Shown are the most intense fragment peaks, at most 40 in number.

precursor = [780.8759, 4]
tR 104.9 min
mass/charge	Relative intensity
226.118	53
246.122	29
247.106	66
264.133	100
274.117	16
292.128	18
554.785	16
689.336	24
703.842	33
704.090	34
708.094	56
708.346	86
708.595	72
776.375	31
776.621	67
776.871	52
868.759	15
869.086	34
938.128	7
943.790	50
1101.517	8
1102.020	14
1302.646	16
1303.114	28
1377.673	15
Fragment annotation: 554.79 y_9^2+ | 1377.67 y_12 +GPD | 689.34 y_12^2+ | 1101.52 y_20^2+ | 1302.65 y_24^2+ | 868.76 y_24^3+ | 943.79 y_26^3+ +PQ | 708.09 y_26^4+ | 292.13 b_2 +QY | 274.12 b_2-H2O | 264.13 a_2 | 776.38 precursor-H2O^4+ | 776.62 precursor-NH3^4+ | 708.35 y_26^4+ M+1 | 708.60 y_26^4+ M+2 | 776.87 precursor-NH3^4+ M+1 | 869.09 y_24^3+ M+1 | 1102.02 y_20^2+ M+1
What it could be:
1. QYPQTTTVVEGHTDSVGPDAYNQKLSER, about even, 60%
2. none of these, about even, 40%
Observed mass: 3119.474 Da

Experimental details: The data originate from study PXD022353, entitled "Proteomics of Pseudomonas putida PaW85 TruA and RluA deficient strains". The origin of the sample is Pseudomonas putida KT2440. Proteins were digested with trypsin. Instrument for these spectra: LTQ Orbitrap XL.